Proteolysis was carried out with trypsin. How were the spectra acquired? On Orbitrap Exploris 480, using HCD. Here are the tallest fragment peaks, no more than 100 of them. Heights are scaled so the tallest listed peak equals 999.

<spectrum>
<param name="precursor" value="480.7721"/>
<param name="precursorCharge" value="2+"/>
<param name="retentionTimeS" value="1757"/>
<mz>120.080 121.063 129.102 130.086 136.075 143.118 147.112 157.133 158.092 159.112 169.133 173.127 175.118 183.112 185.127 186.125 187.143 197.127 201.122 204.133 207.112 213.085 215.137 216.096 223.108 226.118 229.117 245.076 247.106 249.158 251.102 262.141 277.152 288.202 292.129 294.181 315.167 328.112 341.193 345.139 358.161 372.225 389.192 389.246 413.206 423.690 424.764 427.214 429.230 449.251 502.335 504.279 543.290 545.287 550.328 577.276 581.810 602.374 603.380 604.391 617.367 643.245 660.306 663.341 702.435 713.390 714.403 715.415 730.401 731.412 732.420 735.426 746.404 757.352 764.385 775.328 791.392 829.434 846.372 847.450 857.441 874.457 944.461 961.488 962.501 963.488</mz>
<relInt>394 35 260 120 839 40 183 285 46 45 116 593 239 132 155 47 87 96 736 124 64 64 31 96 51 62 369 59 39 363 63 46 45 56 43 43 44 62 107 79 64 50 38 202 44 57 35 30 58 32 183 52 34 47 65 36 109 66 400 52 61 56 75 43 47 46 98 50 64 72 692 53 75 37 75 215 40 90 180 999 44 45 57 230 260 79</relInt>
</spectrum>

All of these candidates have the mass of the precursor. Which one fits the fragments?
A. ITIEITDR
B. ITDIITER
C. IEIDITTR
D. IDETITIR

Answer: D
For the b and y ions, the match counts are 5 for A, 4 for B, 2 for C and 9 for D.

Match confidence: 99%
Fragment matches: 158.092 = y1-NH3+, 175.118 = y1+, 201.122 = a2+, 229.117 = b2+, 288.202 = y2+, 358.161 = b3+, 372.225 = y3-NH3+, 389.246 = y3+, 502.335 = y4+, 603.380 = y5+, 714.403 = y6-H2O+, 732.420 = y6+, 829.434 = y7-H2O+, 847.450 = y7+